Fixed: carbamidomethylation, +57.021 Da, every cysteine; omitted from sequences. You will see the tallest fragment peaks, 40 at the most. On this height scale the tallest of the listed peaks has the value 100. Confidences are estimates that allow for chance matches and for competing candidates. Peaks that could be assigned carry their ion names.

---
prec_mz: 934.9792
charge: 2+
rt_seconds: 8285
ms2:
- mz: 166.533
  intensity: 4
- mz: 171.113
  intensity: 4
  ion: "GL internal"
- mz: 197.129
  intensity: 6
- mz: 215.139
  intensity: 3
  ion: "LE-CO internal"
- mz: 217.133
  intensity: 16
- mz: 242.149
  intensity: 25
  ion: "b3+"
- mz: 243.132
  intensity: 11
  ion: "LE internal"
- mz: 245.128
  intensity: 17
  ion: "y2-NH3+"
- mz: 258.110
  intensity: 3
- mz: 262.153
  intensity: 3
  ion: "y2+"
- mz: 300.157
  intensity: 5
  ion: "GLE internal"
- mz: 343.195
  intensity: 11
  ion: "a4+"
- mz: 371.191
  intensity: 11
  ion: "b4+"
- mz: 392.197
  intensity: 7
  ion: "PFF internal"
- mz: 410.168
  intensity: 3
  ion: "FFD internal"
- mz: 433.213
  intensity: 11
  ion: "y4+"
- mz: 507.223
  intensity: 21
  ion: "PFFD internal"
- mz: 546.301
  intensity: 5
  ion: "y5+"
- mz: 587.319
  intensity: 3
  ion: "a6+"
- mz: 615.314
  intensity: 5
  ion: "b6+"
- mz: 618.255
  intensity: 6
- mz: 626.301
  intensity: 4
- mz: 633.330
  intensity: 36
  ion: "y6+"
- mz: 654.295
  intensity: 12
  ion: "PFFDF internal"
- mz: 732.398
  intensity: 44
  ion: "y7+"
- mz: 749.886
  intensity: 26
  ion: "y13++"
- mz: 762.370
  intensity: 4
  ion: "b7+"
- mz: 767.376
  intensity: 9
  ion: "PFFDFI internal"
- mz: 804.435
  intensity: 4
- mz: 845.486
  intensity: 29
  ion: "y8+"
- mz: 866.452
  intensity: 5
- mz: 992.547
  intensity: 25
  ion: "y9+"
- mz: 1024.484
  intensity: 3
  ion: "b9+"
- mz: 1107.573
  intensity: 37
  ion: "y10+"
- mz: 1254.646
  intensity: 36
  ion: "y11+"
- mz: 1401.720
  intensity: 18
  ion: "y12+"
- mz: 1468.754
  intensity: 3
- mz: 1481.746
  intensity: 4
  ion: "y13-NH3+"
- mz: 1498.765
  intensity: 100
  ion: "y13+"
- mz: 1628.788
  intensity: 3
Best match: AGLEPFFDFIVSINGSR
Certainty: 0.99
Close rivals: n/a
Theoretical neutral mass: 1867.9468 Da | Error: -1.6 ppm | Explained intensity: 91% | Backbone bonds with an ion: 12 of 16 | Neutral mass: 1867.944 Da

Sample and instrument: Source species: Cricetulus griseus. Sample conditions: strain: CHO-K1 (monoclonal antibody producing); material: cells; medium: SFM-II; treatment: temperature shift to 31 °C. Peptides were generated by digestion with trypsin. Data were collected with HCD fragmentation on Orbitrap Eclipse.